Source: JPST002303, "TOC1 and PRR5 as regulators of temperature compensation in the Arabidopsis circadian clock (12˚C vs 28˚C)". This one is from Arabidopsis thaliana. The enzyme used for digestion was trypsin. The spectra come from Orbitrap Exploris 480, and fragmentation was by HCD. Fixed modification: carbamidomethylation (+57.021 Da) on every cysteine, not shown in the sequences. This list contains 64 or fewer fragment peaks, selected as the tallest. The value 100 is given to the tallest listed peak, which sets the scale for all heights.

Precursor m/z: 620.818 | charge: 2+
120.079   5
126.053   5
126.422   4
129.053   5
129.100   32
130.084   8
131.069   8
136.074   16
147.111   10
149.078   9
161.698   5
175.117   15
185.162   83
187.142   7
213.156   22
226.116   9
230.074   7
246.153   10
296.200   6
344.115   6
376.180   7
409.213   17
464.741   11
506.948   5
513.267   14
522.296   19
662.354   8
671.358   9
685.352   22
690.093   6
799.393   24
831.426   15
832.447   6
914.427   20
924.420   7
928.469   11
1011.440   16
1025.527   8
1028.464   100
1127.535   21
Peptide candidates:
  IVNDNYLYAR (confidence 0.99)
Elemental formula: C56H85N15O17
Bonds covered: 9 of 9
Observed mass: 1239.621 Da
Order not shown by the fragments: none
What each peak is: 175.117 y1, 246.153 y2, 409.213 y3, 522.296 y4, 685.352 y5, 799.393 y6, 914.427 y7, 1028.464 y8, 1127.535 y9, 213.156 b2, 1011.440 y8-NH3, 185.162 a2, 230.074 int. ND, 344.115 int. NDN, 136.074 imm. Y